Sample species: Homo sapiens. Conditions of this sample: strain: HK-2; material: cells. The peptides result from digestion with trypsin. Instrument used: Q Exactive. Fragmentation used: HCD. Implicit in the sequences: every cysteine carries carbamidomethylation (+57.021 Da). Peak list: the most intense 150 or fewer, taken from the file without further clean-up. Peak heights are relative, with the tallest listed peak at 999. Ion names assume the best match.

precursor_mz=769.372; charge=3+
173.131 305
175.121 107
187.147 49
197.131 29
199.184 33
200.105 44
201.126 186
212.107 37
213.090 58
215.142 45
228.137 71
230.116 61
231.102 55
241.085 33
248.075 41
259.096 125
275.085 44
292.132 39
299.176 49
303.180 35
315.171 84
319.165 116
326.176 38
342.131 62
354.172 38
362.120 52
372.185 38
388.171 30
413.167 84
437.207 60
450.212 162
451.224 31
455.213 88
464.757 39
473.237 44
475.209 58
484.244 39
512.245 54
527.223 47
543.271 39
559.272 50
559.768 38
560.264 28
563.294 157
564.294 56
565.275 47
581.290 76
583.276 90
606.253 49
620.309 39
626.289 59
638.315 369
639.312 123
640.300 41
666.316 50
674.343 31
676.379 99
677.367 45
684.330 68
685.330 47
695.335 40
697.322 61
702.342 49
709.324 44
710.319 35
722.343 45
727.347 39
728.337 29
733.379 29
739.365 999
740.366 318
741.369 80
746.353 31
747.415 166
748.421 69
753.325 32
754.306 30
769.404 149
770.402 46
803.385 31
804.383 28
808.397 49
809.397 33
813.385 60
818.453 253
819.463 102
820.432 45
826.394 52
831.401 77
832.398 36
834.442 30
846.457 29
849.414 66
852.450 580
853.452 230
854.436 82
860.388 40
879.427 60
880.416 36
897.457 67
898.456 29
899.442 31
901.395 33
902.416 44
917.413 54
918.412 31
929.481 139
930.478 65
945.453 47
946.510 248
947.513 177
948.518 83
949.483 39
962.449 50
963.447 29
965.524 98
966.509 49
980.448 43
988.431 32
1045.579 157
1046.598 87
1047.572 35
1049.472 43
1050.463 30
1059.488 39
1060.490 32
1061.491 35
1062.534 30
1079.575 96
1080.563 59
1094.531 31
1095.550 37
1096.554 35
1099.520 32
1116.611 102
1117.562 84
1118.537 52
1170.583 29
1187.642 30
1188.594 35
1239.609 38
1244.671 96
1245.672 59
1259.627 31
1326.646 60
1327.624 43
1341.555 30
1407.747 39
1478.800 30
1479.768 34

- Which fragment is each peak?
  {"175.121": "y1", "303.180": "y2", "581.290": "y4", "638.315": "y5", "739.365": "y6", "852.450": "y7", "965.524": "y8", "1079.575": "y9", "1239.609": "y10", "620.309": "y10(2+)", "1326.646": "y11", "259.096": "b2", "372.185": "b3", "702.342": "b6", "849.414": "b7", "980.448": "b8", "1341.555": "b11", "722.343": "y6-NH3", "834.442": "y7-H2O", "241.085": "b2-H2O", "354.172": "b3-H2O", "455.213": "b4-H2O", "583.276": "b5-H2O", "684.330": "b6-H2O", "831.401": "b7-H2O", "962.449": "b8-H2O", "1049.472": "b9-H2O", "231.102": "a2", "674.343": "a6", "388.171": "internal-CNL", "639.312": "y5 iso1", "685.330": "b6-H2O iso1", "740.366": "y6 iso1", "741.369": "y6 iso2", "832.398": "b7-H2O iso1", "853.452": "y7 iso1", "963.447": "b8-H2O iso1"}

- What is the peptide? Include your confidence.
  EELTQTFMSCNLITGMFQR
Est. probability: 99%